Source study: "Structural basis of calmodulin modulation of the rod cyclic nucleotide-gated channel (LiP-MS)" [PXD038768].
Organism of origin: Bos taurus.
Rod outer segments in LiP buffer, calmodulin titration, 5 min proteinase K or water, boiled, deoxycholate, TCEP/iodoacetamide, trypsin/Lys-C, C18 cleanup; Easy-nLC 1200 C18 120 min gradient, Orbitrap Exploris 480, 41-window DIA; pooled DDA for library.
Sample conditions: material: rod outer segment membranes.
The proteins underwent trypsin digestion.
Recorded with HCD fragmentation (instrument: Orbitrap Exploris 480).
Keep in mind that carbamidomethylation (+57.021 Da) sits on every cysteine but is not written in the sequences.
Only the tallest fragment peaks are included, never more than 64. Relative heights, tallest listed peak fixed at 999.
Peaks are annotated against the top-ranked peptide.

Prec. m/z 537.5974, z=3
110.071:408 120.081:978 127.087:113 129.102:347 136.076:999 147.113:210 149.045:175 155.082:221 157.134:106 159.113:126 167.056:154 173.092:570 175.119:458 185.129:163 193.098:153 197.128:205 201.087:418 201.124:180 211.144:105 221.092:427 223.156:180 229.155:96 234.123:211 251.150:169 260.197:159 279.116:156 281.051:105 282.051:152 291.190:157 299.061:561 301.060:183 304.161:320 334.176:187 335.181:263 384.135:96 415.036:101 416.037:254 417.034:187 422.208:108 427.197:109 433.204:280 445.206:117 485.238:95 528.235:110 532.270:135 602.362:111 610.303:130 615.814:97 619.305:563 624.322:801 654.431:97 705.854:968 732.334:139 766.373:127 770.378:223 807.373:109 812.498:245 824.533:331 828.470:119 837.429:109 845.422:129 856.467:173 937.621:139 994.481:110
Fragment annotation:
y1: 175.119
y2: 304.161
y3: 433.204
y4: 532.270
y5: 619.305
y6: 766.373
y8: 994.481
y10(2+): 624.322
y11(2+): 705.854
y12(2+): 770.378
b2: 201.087
b6: 732.334
b7: 845.422
y10-17(2+): 615.814
a2: 173.092
int. FSV: 334.176
imm(F): 120.081
imm(Y): 136.076
Match: AEYPRDLFSVEER (99%)
PTMs: none
Theoretical neutral mass: 1609.7736 Da
Mass error: -2.0 ppm
Explained intensity: 48%
Bond coverage: 11 of 12
From protein: Sodium/potassium/calcium exchanger 1 (SLC24A1, Q28139)
Species: Bos taurus
Order not fixed by the main ion series: P4-R5